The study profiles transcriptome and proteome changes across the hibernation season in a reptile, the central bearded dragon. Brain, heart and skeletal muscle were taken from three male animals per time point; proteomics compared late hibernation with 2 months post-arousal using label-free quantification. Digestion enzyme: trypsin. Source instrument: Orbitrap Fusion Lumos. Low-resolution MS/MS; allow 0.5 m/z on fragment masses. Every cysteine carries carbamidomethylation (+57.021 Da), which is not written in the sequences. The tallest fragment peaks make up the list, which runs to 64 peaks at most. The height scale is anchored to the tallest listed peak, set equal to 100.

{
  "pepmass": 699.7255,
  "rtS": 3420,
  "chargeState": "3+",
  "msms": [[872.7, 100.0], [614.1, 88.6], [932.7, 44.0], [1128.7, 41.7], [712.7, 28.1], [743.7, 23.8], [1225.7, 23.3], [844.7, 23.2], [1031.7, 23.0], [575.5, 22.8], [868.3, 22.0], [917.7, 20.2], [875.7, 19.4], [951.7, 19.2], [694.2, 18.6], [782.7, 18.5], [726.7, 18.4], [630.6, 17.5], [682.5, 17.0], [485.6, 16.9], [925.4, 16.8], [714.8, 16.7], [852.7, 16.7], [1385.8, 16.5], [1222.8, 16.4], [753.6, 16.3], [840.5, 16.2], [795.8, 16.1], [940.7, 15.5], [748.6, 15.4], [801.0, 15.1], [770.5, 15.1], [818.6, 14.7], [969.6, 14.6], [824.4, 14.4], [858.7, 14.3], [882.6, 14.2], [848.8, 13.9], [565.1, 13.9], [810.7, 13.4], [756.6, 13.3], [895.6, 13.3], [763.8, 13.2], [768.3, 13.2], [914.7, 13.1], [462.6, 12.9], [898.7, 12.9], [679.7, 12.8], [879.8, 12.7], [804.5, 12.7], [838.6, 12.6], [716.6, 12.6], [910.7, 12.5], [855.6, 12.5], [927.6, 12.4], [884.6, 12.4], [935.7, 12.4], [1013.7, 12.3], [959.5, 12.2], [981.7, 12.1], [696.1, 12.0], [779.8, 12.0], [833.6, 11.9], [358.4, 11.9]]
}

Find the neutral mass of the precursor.
Taking the proton mass 1.00728 off the m/z and then multiplying by 3 gives 2096.155 Da.

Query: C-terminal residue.
Residue: arginine (R).

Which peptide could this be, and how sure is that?
1. VQRFVLEPPVGYHLISSR: 0.99

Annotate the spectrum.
{"872.7": "b7", "932.7": "y8", "1128.7": "y10", "712.7": "y6", "743.7": "b6", "1225.7": "y11", "1031.7": "y9", "575.5": "y5", "875.7": "y7", "951.7": "b8-H2O", "630.6": "b5", "485.6": "b8++", "1385.8": "b12", "1222.8": "b11", "818.6": "b14++", "969.6": "b8", "565.1": "y10++", "914.7": "y8-H2O", "855.6": "b7-NH3", "935.7": "y16++"}

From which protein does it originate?
Myozenin-3 (MYOZ3, A0A6J0UYA4), residues 67 to 84.

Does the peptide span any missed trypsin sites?
1 missed, following R3.

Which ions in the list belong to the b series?
b5, b6, b7, b8, b11, b12 and b14.